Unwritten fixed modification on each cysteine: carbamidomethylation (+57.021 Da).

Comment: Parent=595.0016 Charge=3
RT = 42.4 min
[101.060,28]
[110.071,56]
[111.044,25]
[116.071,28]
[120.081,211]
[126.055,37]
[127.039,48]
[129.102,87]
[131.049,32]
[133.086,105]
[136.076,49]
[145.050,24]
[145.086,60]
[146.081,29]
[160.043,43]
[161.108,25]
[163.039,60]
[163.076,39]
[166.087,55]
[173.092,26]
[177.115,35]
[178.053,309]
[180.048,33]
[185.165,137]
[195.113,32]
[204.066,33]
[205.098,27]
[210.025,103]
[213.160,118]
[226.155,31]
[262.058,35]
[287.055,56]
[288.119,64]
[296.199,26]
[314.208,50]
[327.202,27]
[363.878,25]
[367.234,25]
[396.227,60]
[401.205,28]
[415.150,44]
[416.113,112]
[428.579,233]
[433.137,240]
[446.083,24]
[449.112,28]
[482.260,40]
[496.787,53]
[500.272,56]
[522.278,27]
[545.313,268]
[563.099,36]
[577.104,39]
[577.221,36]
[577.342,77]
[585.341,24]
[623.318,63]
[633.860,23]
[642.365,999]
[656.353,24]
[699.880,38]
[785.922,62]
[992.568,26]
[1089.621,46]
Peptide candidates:
1) VLTADPPPPPLPAERGR | 90%
Modified residues: none | Calculated mass: 1781.9788 Da | Intensity explained: 41% | Bond coverage: 6 of 16 | Protein: Beta-1,3-N-acetylglucosaminyltransferase lunatic fringe (LFNG, Q8NES3) | Location: 23-39 | Organism: Homo sapiens | Precursor neutral mass: 1781.983 Da
Peak labels:
y12 2+: 642.365
y10 2+: 545.313
a2: 185.165
b2: 213.160
int. TAD: 288.119
y15 2+: 785.922
b5: 500.272
y9 2+: 496.787
b3: 314.208
y10: 1089.621
b5-H2O: 482.260
y13 2+: 699.880
int. LTAD: 401.205
y9: 992.568
b3-H2O: 296.199
b4-H2O: 367.234

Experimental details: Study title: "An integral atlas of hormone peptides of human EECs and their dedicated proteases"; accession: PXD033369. Sample: Homo sapiens. Sample details: genotype: CPE knockout. No protease digestion was performed before the peptides were measured. The instrument in this experiment was Orbitrap Exploris 480.